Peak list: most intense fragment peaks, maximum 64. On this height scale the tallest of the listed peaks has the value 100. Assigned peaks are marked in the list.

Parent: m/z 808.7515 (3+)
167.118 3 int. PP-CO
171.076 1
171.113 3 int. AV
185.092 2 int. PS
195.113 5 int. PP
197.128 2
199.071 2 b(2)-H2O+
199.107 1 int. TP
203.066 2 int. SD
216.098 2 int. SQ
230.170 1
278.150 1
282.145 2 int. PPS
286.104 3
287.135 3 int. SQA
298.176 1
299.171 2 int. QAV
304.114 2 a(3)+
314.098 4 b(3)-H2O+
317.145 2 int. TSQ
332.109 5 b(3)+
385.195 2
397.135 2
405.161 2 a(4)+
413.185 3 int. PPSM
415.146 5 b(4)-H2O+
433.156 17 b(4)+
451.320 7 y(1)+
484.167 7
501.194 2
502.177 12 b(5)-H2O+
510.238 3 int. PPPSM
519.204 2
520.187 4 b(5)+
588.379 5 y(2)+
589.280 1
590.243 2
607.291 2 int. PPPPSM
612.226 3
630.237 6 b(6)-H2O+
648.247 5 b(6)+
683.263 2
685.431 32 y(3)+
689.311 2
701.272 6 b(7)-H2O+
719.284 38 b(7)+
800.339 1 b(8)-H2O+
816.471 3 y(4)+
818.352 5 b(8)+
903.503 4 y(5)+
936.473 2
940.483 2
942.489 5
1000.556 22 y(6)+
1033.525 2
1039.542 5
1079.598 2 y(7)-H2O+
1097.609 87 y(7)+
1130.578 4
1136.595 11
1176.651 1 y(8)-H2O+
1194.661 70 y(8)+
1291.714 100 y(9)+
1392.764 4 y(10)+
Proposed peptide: [+42.0106]-SSDTSQAVITTPPPPSMPHK[+304.2071], 99%
Chemical formula: C99[13C]7H171N25[15N]2O35S
Explained intensity: 88%
Cleavages seen: 16 of 19
Protein's organism: Rattus norvegicus
Measured neutral mass: 2423.233 Da
Order not fixed by the main ion series: S1-D3, I9-T10

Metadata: Organism of origin: Rattus norvegicus. Sample conditions: material: hippocampus; time: young adult (8 weeks old at start); tmt mix: ethanol gavage and water gavage rats; fraction: 19. Digestion was done with trypsin. For these measurements the instrument was Q Exactive HF.